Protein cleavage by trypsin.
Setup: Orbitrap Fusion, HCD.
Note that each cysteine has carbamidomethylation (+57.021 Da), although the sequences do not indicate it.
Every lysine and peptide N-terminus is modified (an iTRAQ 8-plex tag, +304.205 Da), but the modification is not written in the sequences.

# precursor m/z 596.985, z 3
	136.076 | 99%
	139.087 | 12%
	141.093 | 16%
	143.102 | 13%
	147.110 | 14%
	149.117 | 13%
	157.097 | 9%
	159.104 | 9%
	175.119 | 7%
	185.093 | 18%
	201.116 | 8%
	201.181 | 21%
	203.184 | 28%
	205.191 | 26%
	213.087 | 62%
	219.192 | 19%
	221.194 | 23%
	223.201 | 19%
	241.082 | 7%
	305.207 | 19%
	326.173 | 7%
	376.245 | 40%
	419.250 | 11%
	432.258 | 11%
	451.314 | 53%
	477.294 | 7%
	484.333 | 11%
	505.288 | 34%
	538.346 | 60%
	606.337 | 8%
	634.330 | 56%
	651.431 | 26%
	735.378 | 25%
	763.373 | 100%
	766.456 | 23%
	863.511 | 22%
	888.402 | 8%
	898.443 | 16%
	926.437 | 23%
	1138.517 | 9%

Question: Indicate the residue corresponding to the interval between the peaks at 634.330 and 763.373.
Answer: That is a gap of 129.043, so it matches glutamate (E) (residue mass 129.043).

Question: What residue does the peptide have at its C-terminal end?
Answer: K = lysine.

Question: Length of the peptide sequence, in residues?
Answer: Length: 10 residues.

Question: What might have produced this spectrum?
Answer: AEEEYPDLSK (99%)

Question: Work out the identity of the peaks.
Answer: 451.314 y(1); 538.346 y(2); 651.431 y(3); 766.456 y(4); 863.511 y(5); 432.258 y(5)(2+); 376.245 b(1); 505.288 b(2); 634.330 b(3); 763.373 b(4); 926.437 b(5); 1138.517 b(7); 477.294 a(2); 606.337 a(3); 735.378 a(4); 898.443 a(5); 185.093 int PD-CO; 213.087 int PD; 136.076 imm Y

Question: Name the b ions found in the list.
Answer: b1, b2, b3, b4, b5 and b7.

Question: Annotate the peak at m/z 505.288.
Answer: The peak at m/z 505.288 belongs to b(2), i.e. the first 2 residues (AE), charge 1+.

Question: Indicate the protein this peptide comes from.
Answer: Creatine kinase M-type (CKM, Q5XLD3), residues 16 to 25.

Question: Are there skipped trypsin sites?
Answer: None were missed.